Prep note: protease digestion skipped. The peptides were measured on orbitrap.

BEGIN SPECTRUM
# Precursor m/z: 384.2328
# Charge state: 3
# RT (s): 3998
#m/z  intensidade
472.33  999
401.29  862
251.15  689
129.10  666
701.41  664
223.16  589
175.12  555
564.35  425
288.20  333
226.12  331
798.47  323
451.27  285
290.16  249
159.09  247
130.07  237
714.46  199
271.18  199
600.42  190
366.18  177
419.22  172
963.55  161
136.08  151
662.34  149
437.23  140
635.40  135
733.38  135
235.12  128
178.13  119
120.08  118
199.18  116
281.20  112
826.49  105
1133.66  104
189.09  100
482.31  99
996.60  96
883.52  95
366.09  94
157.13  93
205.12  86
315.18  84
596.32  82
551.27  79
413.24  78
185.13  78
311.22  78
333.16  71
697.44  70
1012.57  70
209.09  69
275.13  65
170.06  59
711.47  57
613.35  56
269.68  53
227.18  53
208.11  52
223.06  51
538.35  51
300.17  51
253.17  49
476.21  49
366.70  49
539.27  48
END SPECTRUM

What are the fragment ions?
157.13  AL-CO internal
159.09  W immonium
175.12  y1
185.13  AL internal
199.18  LL-CO internal
223.16  a2
227.18  LL internal
251.15  b2
271.18  y2-NH3
288.20  y2
300.17  LW internal
366.70  b6-H2O++
401.29  y3
419.22  b3-H2O
437.23  b3
472.33  y4
551.27  b4
600.42  y5
662.34  b5-NH3
697.44  y6-NH3
714.46  y6
733.38  b6-NH3
883.52  y7-NH3
996.60  y8-NH3

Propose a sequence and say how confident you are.
HLWNKALLR
Reliability: near certain, 99%
Other possibilities: none found
Looks chimeric with: TM[Oxidation]CPHILRY (3+), giving y3 451.27, y4 564.35, y5 701.41, y6 798.47